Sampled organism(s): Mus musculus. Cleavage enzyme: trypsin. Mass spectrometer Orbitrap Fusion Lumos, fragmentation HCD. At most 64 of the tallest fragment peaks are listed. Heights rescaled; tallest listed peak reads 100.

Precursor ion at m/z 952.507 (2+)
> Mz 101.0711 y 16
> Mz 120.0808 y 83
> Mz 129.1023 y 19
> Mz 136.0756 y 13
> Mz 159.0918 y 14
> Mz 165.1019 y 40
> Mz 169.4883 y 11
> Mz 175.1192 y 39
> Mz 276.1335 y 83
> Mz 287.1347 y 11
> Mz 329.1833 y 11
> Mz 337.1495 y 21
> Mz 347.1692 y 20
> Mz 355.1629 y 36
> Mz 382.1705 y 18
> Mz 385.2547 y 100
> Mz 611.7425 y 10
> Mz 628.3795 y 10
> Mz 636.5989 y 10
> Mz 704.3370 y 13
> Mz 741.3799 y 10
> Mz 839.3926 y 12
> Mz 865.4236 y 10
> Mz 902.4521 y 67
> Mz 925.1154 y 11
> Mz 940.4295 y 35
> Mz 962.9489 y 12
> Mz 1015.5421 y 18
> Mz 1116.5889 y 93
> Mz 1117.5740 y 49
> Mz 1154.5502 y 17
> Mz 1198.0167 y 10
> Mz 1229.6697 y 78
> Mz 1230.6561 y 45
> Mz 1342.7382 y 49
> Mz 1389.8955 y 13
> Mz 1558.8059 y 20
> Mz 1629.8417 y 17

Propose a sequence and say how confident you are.
FQASQLLTLNC[Carbamidomethyl]GSVPLR
ID confidence: secure

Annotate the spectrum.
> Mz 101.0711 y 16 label imm Q
> Mz 120.0808 y 83 label imm F
> Mz 129.1023 y 19 label unassigned
> Mz 136.0756 y 13 label unassigned
> Mz 159.0918 y 14 label unassigned
> Mz 165.1019 y 40 label unassigned
> Mz 169.4883 y 11 label unassigned
> Mz 175.1192 y 39 label y1
> Mz 276.1335 y 83 label b2
> Mz 287.1347 y 11 label internal-QAS
> Mz 329.1833 y 11 label internal-SQL
> Mz 337.1495 y 21 label unassigned
> Mz 347.1692 y 20 label b3
> Mz 355.1629 y 36 label unassigned
> Mz 382.1705 y 18 label unassigned
> Mz 385.2547 y 100 label y3
> Mz 611.7425 y 10 label unassigned
> Mz 628.3795 y 10 label y6
> Mz 636.5989 y 10 label unassigned
> Mz 704.3370 y 13 label unassigned
> Mz 741.3799 y 10 label unassigned
> Mz 839.3926 y 12 label unassigned
> Mz 865.4236 y 10 label unassigned
> Mz 902.4521 y 67 label y8
> Mz 925.1154 y 11 label unassigned
> Mz 940.4295 y 35 label unassigned
> Mz 962.9489 y 12 label unassigned
> Mz 1015.5421 y 18 label y9
> Mz 1116.5889 y 93 label b10
> Mz 1117.5740 y 49 label unassigned
> Mz 1154.5502 y 17 label unassigned
> Mz 1198.0167 y 10 label unassigned
> Mz 1229.6697 y 78 label y11
> Mz 1230.6561 y 45 label unassigned
> Mz 1342.7382 y 49 label y12
> Mz 1389.8955 y 13 label unassigned
> Mz 1558.8059 y 20 label unassigned
> Mz 1629.8417 y 17 label unassigned

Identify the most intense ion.
That's y3 at m/z 385.2547, in other words the last 3 residues (PLR), charge 1+.

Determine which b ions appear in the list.
b2, b3 and b10.